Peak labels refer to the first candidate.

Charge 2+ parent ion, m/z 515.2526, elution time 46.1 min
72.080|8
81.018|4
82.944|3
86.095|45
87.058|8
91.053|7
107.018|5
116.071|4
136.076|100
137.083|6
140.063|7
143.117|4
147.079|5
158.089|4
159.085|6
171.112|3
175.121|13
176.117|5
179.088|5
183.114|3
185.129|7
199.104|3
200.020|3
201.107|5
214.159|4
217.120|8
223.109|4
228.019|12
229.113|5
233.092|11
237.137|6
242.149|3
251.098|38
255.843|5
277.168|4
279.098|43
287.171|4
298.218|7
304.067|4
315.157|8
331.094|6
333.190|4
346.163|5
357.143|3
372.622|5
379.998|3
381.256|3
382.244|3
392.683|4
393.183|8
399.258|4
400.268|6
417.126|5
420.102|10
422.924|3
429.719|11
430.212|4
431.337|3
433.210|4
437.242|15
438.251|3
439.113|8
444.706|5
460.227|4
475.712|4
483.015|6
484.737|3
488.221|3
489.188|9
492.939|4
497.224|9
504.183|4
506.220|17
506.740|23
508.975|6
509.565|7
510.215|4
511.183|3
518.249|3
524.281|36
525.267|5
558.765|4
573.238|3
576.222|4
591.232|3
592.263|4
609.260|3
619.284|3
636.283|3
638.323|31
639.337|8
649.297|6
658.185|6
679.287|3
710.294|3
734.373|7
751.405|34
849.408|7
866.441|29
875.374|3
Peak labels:
y1 +R	175.121
y3 +YV	437.242
y4 +S	524.281
y5 +N	638.323
y6 +L	751.405
y7 +D	866.441
b2 +YD	279.098
b4 +LN	506.220
y6-NH3	734.373
y7-NH3	849.408
b4-H2O	488.221
b4-NH3	489.188
b5-NH3	576.222
a2	251.098
parent-NH3^2	506.740
immonium V	72.080
immonium L/I	86.095
immonium Y	136.076
Possible identities:
#1 YDLNSYVR [0.99]
Formula: C46H68N12O15
Theoretical neutral mass: 1028.4927 Da
Precursor mass error: -2.0 ppm
Bonds covered: 6 of 7
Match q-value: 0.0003
Protein match: Protein translocase subunit SecE (secE, Q9V2S5)
Precursor neutral mass: 1028.491 Da
Stretches of unproven order: Y6-V7

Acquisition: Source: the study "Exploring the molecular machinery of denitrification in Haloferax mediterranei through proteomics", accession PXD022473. This one is from Haloferax mediterranei ATCC 33500. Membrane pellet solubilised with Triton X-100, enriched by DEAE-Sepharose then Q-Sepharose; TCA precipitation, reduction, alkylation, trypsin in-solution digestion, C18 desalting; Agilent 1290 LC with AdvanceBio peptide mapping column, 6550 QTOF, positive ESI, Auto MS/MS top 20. Experimental condition: strain: R-4 (ATCC 33500); material: membrane fraction (detergent micelles); genotype: wild type; treatment: anaerobic with 50 mM nitrate (denitrifying); time: 6 days anaerobic incubation; medium: 20% salt water with 0.5% yeast extract; extract: Triton X-100 solubilised membrane proteins; method: reversed-phase peptide LC, positive ESI QTOF, Auto MS/MS. Protease for the digest: trypsin. The fragments were produced by CID.